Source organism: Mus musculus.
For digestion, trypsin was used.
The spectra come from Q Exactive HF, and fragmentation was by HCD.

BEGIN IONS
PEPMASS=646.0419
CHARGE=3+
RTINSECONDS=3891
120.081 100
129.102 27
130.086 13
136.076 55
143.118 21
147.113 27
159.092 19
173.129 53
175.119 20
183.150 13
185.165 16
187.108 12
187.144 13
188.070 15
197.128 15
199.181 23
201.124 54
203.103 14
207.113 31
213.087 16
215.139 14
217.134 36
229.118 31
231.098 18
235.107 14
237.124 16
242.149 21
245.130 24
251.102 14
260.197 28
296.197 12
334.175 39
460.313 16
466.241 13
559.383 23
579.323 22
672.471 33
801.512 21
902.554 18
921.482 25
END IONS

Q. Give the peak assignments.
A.
mz,ion
129.102,y1-18
130.086,y1-17
147.113,y1
173.129,a2
201.124,b2
260.197,y2
460.313,y4
466.241,b4
559.383,y5
579.323,b5
672.471,y6
801.512,y7
902.554,y8
921.482,b9

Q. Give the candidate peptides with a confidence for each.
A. SIQHLLGDGLTELVTVIK
How sure: 99%

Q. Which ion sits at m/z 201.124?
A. The annotation at m/z 201.124 is b2, which stands for the first 2 residues (SI), charge 1+.

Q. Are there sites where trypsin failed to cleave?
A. No site was missed.

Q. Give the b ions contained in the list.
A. b2, b4, b5 and b9.

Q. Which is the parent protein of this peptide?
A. Peroxisomal biogenesis factor 3 (Pex3, Q9QXY9), residues 167 to 184.